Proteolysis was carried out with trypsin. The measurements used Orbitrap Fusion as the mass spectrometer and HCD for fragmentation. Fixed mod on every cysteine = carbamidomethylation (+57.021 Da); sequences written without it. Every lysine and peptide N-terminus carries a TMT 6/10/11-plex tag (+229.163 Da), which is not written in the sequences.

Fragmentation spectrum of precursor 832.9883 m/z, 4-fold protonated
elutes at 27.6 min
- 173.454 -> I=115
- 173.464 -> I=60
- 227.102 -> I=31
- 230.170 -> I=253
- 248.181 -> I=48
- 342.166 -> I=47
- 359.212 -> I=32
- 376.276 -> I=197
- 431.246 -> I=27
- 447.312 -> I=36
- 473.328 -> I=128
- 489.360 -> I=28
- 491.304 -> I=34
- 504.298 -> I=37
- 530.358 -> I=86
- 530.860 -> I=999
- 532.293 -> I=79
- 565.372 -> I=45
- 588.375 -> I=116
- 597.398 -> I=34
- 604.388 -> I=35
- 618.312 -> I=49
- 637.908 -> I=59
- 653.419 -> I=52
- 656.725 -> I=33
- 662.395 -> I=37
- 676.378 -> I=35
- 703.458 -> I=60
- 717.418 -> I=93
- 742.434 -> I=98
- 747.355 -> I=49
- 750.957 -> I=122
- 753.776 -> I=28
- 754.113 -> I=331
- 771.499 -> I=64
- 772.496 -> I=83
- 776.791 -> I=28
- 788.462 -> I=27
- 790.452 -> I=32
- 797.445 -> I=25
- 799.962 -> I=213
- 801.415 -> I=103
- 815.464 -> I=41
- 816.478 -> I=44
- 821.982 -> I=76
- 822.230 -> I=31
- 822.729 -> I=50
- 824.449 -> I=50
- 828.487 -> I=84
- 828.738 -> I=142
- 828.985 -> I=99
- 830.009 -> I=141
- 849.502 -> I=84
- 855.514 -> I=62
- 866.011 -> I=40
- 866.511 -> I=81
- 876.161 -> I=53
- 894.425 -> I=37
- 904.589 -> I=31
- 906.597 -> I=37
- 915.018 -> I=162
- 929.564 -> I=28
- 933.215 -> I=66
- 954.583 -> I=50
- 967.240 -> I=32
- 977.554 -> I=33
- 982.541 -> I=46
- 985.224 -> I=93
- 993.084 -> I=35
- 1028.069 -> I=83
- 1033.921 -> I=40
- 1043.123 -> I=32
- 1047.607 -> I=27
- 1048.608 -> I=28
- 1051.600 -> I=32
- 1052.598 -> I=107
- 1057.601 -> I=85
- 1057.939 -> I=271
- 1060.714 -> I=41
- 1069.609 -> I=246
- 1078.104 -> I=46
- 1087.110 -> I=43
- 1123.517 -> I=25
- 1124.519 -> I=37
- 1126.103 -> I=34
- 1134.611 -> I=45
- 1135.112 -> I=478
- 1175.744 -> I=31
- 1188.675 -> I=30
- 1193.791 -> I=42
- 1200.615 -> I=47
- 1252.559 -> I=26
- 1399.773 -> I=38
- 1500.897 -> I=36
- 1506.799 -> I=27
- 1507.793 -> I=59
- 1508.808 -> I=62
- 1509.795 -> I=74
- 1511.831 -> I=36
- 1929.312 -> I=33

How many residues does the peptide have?
Peptide length = 22 residues.

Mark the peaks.
227.102 -> int(PE), 230.170 -> intact tag, 376.276 -> y1, 431.246 -> b2, 491.304 -> y2, 504.298 -> a3, 530.860 -> y5++, 532.293 -> b3, 588.375 -> y6++, 604.388 -> y3, 637.908 -> y7++, 703.458 -> y4, 742.434 -> b5, 750.957 -> y9++, 754.113 -> y14+++, 799.962 -> b11++, 816.478 -> y10++, 828.487 -> p-H2O++++, 828.738 -> p-NH3++++, 828.985 -> p-NH3++++ isotope, 849.502 -> b12++, 855.514 -> b6, 866.011 -> y11++, 866.511 -> y11++ isotope, 876.161 -> b18+++, 915.018 -> b13++, 933.215 -> y19+++, 954.583 -> b7, 985.224 -> b21+++, 1028.069 -> b15++, 1051.600 -> b8-H2O, 1060.714 -> y5, 1069.609 -> b8, 1126.103 -> b17-H2O++, 1135.112 -> b17++, 1175.744 -> y6, 1500.897 -> y9

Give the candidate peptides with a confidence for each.
SNTPILVDGKDVMPEVN(deam)KVLDK
How sure: high, 99%

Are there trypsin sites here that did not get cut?
The peptide has 2, after K10 and K18.

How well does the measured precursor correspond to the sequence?
We calculate m/z 832.9857, so the error is +3.2 ppm.

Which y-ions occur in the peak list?
y1, y2, y3, y4, y5, y6, y7, y9, y10, y11, y14 and y19.

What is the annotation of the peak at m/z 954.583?
mz=954.583; ion=b7; description=the first 7 residues (SNTPILV), charge 1+